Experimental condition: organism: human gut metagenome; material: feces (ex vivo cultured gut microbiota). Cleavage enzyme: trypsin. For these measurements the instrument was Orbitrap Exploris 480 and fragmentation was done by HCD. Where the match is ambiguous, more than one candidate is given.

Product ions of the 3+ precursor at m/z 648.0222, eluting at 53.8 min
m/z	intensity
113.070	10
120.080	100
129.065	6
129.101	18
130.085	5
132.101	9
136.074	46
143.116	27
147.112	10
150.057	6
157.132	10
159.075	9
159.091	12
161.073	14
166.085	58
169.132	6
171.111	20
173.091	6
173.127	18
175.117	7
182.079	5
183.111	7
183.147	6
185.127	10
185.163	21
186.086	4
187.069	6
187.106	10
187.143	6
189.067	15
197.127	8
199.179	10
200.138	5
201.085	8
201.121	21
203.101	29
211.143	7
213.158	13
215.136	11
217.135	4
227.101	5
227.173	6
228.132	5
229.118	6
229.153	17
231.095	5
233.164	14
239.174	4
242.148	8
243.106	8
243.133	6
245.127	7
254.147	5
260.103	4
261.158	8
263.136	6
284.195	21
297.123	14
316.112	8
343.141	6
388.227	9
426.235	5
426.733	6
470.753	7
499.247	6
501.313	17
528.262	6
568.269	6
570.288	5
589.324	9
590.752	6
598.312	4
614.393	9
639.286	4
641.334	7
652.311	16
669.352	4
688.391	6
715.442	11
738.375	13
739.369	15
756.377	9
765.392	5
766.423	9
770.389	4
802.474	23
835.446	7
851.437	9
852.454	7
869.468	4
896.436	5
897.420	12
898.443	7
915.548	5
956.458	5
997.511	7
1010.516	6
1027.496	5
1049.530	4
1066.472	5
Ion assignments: 175.117 is y1 +R, 388.227 is y3 +VN, 501.313 is y4 +I, 614.393 is y5 +L, 715.442 is y6 +T, 802.474 is y7 +S, 915.548 is y8 +L, 213.158 is b2 +IV, 284.195 is b3 +A, 528.262 is b5 +ED, 770.389 is b7 +IE, 956.458 is b9 +GE, 1027.496 is b10 +A, 185.163 is a2
Sequence: IVAEDIEGEALSTLIVNR
Probability correct: 0.90
Lower-ranked matches: none
Modifications: none
Monoisotopic mass: 1941.0419 Da
Matched intensity: 14%
Bond coverage: 12 of 17
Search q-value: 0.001
Measured neutral mass: 1941.045 Da